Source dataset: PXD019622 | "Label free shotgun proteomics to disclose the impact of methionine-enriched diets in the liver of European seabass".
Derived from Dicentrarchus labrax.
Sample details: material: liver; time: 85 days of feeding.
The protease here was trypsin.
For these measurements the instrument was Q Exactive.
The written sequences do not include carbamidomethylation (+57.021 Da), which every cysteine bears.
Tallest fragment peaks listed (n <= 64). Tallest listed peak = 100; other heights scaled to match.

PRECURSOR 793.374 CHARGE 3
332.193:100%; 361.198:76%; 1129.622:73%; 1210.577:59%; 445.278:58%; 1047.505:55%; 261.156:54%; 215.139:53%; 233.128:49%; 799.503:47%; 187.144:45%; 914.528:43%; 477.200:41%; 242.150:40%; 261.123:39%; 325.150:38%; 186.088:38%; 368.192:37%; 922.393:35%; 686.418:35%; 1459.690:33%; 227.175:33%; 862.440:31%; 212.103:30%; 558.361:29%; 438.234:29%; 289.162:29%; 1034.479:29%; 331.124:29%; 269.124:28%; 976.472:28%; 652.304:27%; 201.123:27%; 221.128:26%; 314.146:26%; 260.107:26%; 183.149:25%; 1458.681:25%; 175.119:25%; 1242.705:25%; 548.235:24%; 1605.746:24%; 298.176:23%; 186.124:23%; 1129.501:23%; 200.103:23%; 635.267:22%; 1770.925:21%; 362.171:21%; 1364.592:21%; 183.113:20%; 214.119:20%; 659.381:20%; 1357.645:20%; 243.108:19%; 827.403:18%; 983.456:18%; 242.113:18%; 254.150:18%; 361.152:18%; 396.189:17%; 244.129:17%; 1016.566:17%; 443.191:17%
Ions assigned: 175.119 (y1+) | 200.103 (b3+) | 289.162 (y2+) | 314.146 (b4+) | 396.189 (b5-NH3+) | 659.381 (y5+) | 976.472 (y8+) | 983.456 (y16++) | 1047.505 (y9+) | 1210.577 (y10+) | 1357.645 (y11+) | 1458.681 (y12+) | 1459.690 (y12+ isotope) | 1605.746 (y13+)
Best match: AGANVMQTFTFYASDDKLENR
How sure: near certain, 99%
Alternative assignments: none
PTMs: none; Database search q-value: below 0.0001; Neutral mass: 2377.100 Da